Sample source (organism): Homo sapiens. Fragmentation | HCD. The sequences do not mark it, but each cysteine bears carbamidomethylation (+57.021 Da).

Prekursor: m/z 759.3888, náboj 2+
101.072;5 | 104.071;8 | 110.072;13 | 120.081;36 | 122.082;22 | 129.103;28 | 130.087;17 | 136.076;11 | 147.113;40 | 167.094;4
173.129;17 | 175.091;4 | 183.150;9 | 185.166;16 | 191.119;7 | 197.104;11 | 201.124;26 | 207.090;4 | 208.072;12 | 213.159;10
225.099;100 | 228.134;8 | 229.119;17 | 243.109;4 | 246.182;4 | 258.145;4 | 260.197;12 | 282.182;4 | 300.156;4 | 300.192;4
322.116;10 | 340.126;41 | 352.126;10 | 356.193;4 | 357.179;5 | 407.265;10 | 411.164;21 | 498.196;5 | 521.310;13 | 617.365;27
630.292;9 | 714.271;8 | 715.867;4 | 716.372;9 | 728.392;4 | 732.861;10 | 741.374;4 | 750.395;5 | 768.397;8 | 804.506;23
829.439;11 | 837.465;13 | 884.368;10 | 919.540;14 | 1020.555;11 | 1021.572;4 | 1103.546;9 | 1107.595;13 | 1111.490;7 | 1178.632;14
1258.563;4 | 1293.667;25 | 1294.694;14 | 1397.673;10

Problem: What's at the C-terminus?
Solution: K, that is, lysine.

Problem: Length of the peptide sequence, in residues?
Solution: Residues: 14.

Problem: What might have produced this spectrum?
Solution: SHDASTN(deam)GLINFIK (confident, 99%)

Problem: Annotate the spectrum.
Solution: 147.113 -> y1 | 260.197 -> y2 | 407.265 -> y3 | 521.310 -> y4 | 804.506 -> y7 | 1107.595 -> y10 | 1178.632 -> y11 | 1293.667 -> y12 | 715.867 -> y13++ | 225.099 -> b2 | 340.126 -> b3 | 411.164 -> b4 | 498.196 -> b5 | 714.271 -> b7 | 884.368 -> b9 | 1111.490 -> b11 | 1258.563 -> b12 | 129.103 -> y1-H2O | 130.087 -> y1-NH3 | 617.365 -> y5-NH3 | 207.090 -> b2-H2O | 322.116 -> b3-H2O | 197.104 -> a2 | 228.134 -> internal IN | 110.072 -> immonium H | 120.081 -> immonium F

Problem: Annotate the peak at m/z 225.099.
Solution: The peak at m/z 225.099 is b2: the first 2 residues (SH), charge 1+.

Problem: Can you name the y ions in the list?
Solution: y1, y2, y3, y4, y7, y10, y11, y12 and y13.